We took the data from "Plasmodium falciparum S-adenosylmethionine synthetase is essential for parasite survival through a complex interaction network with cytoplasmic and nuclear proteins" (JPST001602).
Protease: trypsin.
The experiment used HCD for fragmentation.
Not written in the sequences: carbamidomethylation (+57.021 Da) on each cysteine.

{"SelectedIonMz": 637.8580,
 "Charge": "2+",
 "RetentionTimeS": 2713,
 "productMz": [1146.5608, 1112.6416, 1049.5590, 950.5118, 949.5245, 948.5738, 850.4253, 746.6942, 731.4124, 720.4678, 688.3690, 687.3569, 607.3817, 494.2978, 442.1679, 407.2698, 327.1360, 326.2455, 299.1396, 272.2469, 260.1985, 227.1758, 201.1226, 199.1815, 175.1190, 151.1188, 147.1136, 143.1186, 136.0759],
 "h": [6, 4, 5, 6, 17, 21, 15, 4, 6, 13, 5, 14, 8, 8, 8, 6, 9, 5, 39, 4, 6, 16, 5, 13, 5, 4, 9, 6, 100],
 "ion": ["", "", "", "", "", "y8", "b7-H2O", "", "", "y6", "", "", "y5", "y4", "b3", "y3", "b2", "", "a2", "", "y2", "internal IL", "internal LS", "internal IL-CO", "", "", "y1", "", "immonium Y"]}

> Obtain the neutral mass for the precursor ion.
A neutral mass of 1273.701 Da follows from (m/z − 1.00728) × 2.

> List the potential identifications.
1) YYDILLSFIK: 0.99

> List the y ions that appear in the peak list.
y1, y2, y3, y4, y5, y6 and y8.

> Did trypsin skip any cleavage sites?
Count: 0.

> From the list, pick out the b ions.
b2 and b3.

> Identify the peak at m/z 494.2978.
m/z 494.2978 corresponds to y4, i.e. the last 4 residues (SFIK), charge 1+.